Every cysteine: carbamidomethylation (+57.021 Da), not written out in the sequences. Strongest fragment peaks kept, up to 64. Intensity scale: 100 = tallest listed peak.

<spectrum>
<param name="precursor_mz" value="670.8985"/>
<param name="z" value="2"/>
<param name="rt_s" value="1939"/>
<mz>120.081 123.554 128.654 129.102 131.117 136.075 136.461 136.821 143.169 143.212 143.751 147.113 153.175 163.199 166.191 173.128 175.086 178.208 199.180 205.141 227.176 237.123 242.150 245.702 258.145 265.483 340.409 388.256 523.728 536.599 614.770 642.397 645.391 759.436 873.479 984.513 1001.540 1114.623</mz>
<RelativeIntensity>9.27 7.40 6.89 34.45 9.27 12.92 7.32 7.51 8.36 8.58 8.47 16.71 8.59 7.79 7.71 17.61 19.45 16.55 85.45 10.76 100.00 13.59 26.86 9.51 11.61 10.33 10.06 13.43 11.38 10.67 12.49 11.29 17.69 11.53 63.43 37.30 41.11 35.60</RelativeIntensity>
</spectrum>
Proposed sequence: LLIQNNGSLLQK
Confidence: very high
Competing matches: -
Modified residues: none; Share of listed intensity explained: 65%; Backbone bonds with an ion: 7 of 11; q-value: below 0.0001; Source protein: PA14 domain-containing protein (Fjoh_0806, A5FLT6); Organism: Flavobacterium johnsoniae; Measured neutral mass: 1339.782 Da; Stretches of unproven order: G7-L9, L10-Q11
Fragment annotation: 147.11 -> y1, 388.26 -> y3, 645.39 -> y6, 759.44 -> y7, 873.48 -> y8, 1001.54 -> y9, 1114.62 -> y10, 227.18 -> b2, 129.10 -> y1-H2O, 258.15 -> y2-NH3, 984.51 -> y9-NH3, 199.18 -> a2, 242.15 -> int IQ

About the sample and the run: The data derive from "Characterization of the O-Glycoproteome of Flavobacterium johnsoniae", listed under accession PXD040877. Organism: Flavobacterium johnsoniae UW101. Digestion: trypsin. Instrument = Orbitrap Fusion Lumos.